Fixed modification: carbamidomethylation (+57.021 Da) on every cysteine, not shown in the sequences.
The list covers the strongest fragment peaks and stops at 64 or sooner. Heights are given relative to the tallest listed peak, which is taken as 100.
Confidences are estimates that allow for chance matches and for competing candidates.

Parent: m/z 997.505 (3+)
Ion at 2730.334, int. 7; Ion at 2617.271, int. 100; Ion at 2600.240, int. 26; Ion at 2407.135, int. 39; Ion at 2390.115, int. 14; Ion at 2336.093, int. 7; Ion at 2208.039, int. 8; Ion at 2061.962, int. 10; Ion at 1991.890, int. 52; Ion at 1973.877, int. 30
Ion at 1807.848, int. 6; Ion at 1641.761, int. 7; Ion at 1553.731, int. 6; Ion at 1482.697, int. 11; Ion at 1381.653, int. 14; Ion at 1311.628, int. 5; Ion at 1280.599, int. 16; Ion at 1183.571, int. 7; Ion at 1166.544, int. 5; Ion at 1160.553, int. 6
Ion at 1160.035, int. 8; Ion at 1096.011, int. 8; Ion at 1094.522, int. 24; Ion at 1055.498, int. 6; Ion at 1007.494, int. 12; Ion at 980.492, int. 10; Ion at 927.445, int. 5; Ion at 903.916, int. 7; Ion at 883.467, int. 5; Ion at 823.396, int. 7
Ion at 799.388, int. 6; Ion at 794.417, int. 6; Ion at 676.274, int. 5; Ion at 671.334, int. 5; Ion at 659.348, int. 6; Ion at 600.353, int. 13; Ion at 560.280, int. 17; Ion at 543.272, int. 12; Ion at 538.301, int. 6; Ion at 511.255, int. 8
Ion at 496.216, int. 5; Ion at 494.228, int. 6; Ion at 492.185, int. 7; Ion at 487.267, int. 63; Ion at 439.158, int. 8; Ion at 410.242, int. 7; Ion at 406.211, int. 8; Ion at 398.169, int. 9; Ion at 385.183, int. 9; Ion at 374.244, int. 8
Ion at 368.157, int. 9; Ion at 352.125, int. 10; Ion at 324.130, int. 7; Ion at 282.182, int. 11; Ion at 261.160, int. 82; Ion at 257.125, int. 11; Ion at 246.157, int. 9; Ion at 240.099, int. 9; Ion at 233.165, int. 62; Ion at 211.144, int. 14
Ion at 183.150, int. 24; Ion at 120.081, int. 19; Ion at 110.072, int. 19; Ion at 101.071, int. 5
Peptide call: LFLPIAQQQQQQQQQQQQQQHMQK, 99%
Monoisotopic mass: 2989.4941 Da
Matched intensity: 58%
Backbone bonds with an ion: 13 of 23
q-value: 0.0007
Protein match: CFA20 domain-containing protein (Tb10.70.5560, Q38C25)
Position in protein: 183-206
Organism: Trypanosoma brucei
Order taken from the database: L1-F2, P4-I5, M22-K24
Annotated peaks: 101.071: immonium Q, 110.072: immonium H, 120.081: immonium F, 183.150: int(LP-CO), 211.144: int(LP), 233.165: a2, 257.125: int(QQ), 261.160: b2, 282.182: int(PIA), 374.244: b3, 385.183: int(QQQ), 406.211: y3, 410.242: int(PIAQ), 538.301: int(PIAQQ), 543.272: y4, 671.334: y5, 799.388: y6, 903.916: y14-NH3++, 927.445: y7, 1055.498: y8, 1096.011: y17-NH3++, 1160.035: y18-NH3++, 1166.544: y9-NH3, 1183.571: y9, 1311.628: y10, 2208.039: y17, 2336.093: y18, 2390.115: y19-NH3, 2407.135: y19, 2600.240: y21-NH3, 2617.271: y21, 2730.334: y22

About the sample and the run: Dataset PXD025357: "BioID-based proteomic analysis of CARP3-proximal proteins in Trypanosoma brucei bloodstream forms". Sample: Trypanosoma brucei. Sample conditions: material: cells; time: bloodstream form. Proteolytic enzyme: trypsin. The spectra were recorded on Q Exactive. The peak lists were processed by MaxQuant, which moves fragments of known charge to their 1+ m/z.